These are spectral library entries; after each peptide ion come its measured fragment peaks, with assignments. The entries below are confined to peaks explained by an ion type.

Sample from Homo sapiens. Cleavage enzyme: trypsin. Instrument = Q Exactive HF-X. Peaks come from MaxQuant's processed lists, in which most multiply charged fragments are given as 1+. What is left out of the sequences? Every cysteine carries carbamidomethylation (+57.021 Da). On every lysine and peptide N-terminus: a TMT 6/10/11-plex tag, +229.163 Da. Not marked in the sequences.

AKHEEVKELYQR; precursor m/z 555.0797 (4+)
pico 110.071 intens. 51 = immonium H, pico 112.087 intens. 21 = immonium R-NH3, pico 136.076 intens. 54 = immonium Y, pico 158.093 intens. 23 = y1-NH3+, pico 175.119 intens. 149 = y1+, pico 230.171 intens. 270 = cleaved tag, pico 273.213 intens. 16 = a1+, pico 286.151 intens. 16 = y2-NH3+, pico 301.208 intens. 24 = b1+, pico 579.327 intens. 45 = y4+
pico 630.471 intens. 39 = a2+, pico 658.467 intens. 32 = b2+, pico 767.531 intens. 37 = a3+, pico 795.526 intens. 40 = b3+, pico 896.574 intens. 22 = a4+, pico 924.568 intens. 56 = b4+, pico 1025.616 intens. 17 = a5+, pico 1053.612 intens. 84 = b5+, pico 1152.680 intens. 16 = b6+, pico 1164.698 intens. 36 = y7+
pico 1293.741 intens. 42 = y8+, pico 1422.786 intens. 36 = y9+, pico 1509.941 intens. 51 = b7+, pico 1559.844 intens. 47 = y10+, pico 1610.988 intens. 53 = a8+, pico 1638.981 intens. 189 = b8+, pico 1724.069 intens. 49 = a9+, pico 1752.067 intens. 92 = b9+, pico 1887.138 intens. 23 = a10+, pico 1915.134 intens. 34 = b10+
pico 1917.102 intens. 31 = y11+, pico 2217.301 intens. 999 = precursor+
Reliability: almost certain, 99%

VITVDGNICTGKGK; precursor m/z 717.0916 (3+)
pico 215.139 intens. 30 = int. IT, pico 230.171 intens. 999 = cleaved tag, pico 287.099 intens. 27 = int. DGN, pico 301.244 intens. 264 = a1+, pico 329.239 intens. 459 = b1+, pico 376.276 intens. 190 = y1+, pico 414.328 intens. 31 = a2+, pico 433.298 intens. 149 = y2+, pico 442.324 intens. 215 = b2+, pico 525.361 intens. 30 = b3-H2O+
pico 543.371 intens. 169 = b3+, pico 624.430 intens. 34 = b4-H2O+, pico 642.441 intens. 70 = b4+, pico 757.468 intens. 190 = b5+, pico 790.555 intens. 39 = y3+, pico 814.487 intens. 58 = b6+, pico 847.578 intens. 126 = y4+, pico 900.538 intens. 34 = a7+, pico 928.532 intens. 137 = b7+, pico 948.626 intens. 140 = y5+
pico 1041.614 intens. 33 = b8+, pico 1108.658 intens. 202 = y6+, pico 1221.742 intens. 83 = y7+, pico 1392.806 intens. 262 = y9+, pico 1507.835 intens. 138 = y10+, pico 1606.902 intens. 59 = y11+, pico 1707.951 intens. 127 = y12+, pico 1821.033 intens. 104 = y13+, pico 2149.262 intens. 745 = precursor+
Reliability: almost certain, 99%

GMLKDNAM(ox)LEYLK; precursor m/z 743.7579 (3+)
pico 136.076 intens. 85 = immonium Y, pico 230.171 intens. 999 = cleaved tag, pico 287.193 intens. 104 = b1+, pico 376.277 intens. 643 = y1+, pico 390.239 intens. 75 = a2+, pico 418.233 intens. 136 = b2+, pico 489.361 intens. 289 = y2+, pico 531.318 intens. 80 = b3+, pico 652.425 intens. 341 = y3+, pico 781.468 intens. 206 = y4+
pico 888.577 intens. 85 = b4+, pico 894.554 intens. 141 = y5+, pico 1003.603 intens. 727 = b5+, pico 1048.628 intens. 58 = y7-CH4SO+, pico 1089.652 intens. 209 = a6+, pico 1117.646 intens. 354 = b6+, pico 1160.690 intens. 334 = a7+, pico 1162.673 intens. 118 = y8-CH4SO+, pico 1188.684 intens. 469 = b7+, pico 1271.722 intens. 357 = b8-CH4SO+
pico 1335.721 intens. 92 = b8+, pico 1384.807 intens. 187 = b9-CH4SO+, pico 1513.850 intens. 465 = b10-CH4SO+, pico 1577.845 intens. 54 = b10+, pico 1676.912 intens. 168 = b11-CH4SO+
Reliability: almost certain, 99%